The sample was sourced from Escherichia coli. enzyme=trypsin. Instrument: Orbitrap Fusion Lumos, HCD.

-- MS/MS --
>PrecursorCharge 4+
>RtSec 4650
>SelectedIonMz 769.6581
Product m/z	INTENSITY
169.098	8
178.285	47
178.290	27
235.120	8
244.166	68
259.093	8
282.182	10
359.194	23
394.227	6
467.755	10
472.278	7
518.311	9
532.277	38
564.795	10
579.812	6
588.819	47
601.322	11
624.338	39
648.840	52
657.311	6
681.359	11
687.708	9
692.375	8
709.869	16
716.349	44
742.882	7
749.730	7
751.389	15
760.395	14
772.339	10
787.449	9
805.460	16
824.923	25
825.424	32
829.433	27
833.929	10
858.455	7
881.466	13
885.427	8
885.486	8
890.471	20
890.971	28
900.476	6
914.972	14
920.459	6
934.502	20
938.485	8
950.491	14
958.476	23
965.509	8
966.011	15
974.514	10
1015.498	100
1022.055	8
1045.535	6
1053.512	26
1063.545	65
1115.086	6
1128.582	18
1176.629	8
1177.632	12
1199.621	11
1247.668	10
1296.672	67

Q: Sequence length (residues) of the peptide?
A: Length: 29 residues.

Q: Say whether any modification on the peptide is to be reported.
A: None to report.

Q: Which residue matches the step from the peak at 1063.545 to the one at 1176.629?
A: The distance between the peaks is 113.084, which fits the residue mass of leucine or isoleucine (L/I), 113.084.

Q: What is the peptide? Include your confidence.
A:
1) HPLAVSSLEELANGTFLPAIGEIDELDPK (high, 99%)

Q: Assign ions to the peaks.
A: y_2 = 244.166 | y_3 = 359.194 | y_4 = 472.278 | y_5 = 601.322 | y_6 = 716.349 | y_7 = 829.433 | y_8 = 958.476 | y_9 = 1015.498 | y_10 = 1128.582 | y_10²⁺ = 564.795 | y_11 = 1199.621 | y_12 = 1296.672 | y_12²⁺ = 648.840 | y_17²⁺ = 914.972 | y_18²⁺ = 950.491 | b_2 = 235.120 | b_5 = 518.311 | b_7 = 692.375 | b_8 = 805.460 | b_9 = 934.502 | b_9²⁺ = 467.755 | b_10 = 1063.545 | b_10²⁺ = 532.277 | b_11 = 1176.629 | b_11²⁺ = 588.819 | b_12 = 1247.668 | b_12²⁺ = 624.338 | b_13²⁺ = 681.359 | b_14²⁺ = 709.869 | b_15²⁺ = 760.395 | b_16²⁺ = 833.929 | b_17²⁺ = 890.471 | b_19²⁺ = 974.514 | b_8-H2O = 787.449 | b_8-H2O²⁺ = 394.227 | b_10-H2O = 1045.535 | b_11-H2O²⁺ = 579.812 | b_15-H2O²⁺ = 751.389 | b_16-H2O²⁺ = 824.923 | b_17-H2O²⁺ = 881.466 | b_19-H2O²⁺ = 965.509 | b_19-NH3²⁺ = 966.011 | b_20-H2O²⁺ = 1022.055 | b_22-H2O²⁺ = 1115.086 | internal PA = 169.098 | internal EE = 259.093 | internal PLA = 282.182 | b_16-H2O²⁺ isotope = 825.424 | b_17²⁺ isotope = 890.971

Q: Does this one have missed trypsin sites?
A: Zero missed sites.